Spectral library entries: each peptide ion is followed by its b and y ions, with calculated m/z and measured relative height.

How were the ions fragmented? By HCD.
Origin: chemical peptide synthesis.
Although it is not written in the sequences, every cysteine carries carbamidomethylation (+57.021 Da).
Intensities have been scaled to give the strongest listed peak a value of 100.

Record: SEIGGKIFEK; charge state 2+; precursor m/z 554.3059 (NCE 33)
147.113  20 y1
217.082  87 b2
276.155  8 y2
330.166  4 b3
361.216  2 y6²⁺
387.187  2 b4
389.727  14 y7²⁺
423.224  29 y3
444.209  1 b5
446.269  40 y8²⁺
510.790  4 y9²⁺
536.308  15 y4
572.304  2 b6
664.403  4 y5
685.388  5 b7
721.424  15 y6
778.446  100 y7
832.456  3 b8
891.530  43 y8
961.499  2 b9

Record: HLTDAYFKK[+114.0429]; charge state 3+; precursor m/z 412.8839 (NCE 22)
251.150  21 b2
261.156  7 y1
268.663  4 y3²⁺
269.635  2 b5²⁺
350.195  4 y4²⁺
351.166  2 b6²⁺
352.198  4 b3
385.713  2 y5²⁺
389.251  10 y2
424.701  1 b7²⁺
467.225  50 b4
488.748  1 b8²⁺
493.751  2 y7²⁺
536.319  39 y3
538.262  100 b5
699.382  11 y4
701.325  17 b6
848.394  8 b7
976.489  3 b8

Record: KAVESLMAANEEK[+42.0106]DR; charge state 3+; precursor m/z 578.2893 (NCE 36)
175.119  41 y1
290.146  20 y2
299.208  27 b3
428.250  5 b4
452.212  49 y7²⁺
460.251  65 y3
515.282  13 b5
589.294  86 y4
628.366  100 b6
718.337  62 y5
759.407  69 b7
830.444  49 b8
832.380  80 y6
901.481  14 b9
903.417  37 y7
974.454  33 y8

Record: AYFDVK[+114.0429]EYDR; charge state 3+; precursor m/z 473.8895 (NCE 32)
175.119  37 y1
235.108  45 b2
290.146  15 y2
382.176  2 b3
412.698  22 y5²⁺
453.209  53 y3
462.233  30 y6²⁺
497.203  5 b4
519.746  7 y7²⁺
565.761  1 b8²⁺
582.252  100 y4
593.280  13 y8²⁺
596.271  1 b5
674.812  2 y9²⁺
824.390  55 y5
923.458  23 y6
1038.485  27 y7
1185.553  2 y8

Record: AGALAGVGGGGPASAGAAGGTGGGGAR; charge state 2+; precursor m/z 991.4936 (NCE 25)
175.119  3 y1
200.103  3 b3
313.187  10 b4
384.224  14 b5
441.246  14 b6
474.242  10 y6
540.314  38 b7
575.290  3 y7
597.336  10 b8
632.311  7 y8
654.357  7 b9
689.333  24 y9
711.378  10 b10
721.840  7 y20²⁺
760.370  17 y10
768.400  10 b11
771.374  10 y21²⁺
799.885  38 y22²⁺
831.407  7 y11
835.404  31 y23²⁺
888.428  28 y12
891.946  14 y24²⁺
927.464  3 y25²⁺
936.490  10 b13
959.465  21 y13
1023.522  7 b14
1046.497  24 y14
1094.559  10 b15
1214.587  31 y16
1222.617  7 b17
1271.609  21 y17
1293.655  10 b18
1328.630  17 y18
1385.652  28 y19
1442.673  100 y20
1508.745  3 b21
1541.741  10 y21
1598.763  28 y22
1669.800  7 y23

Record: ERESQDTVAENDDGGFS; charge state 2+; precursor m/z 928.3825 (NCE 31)
253.118  27 y2
286.151  5 b2
367.161  4 y4
415.194  8 b3
502.226  5 b4
630.284  17 b5
711.258  7 y7
745.311  46 b6
802.327  6 b15²⁺
840.301  4 y8
846.359  33 b7
911.338  6 y9
945.427  100 b8
1016.464  49 b9
1145.507  59 b10
1259.550  23 b11
1374.577  17 b12
1489.604  13 b13
1546.625  5 b14
1603.647  18 b15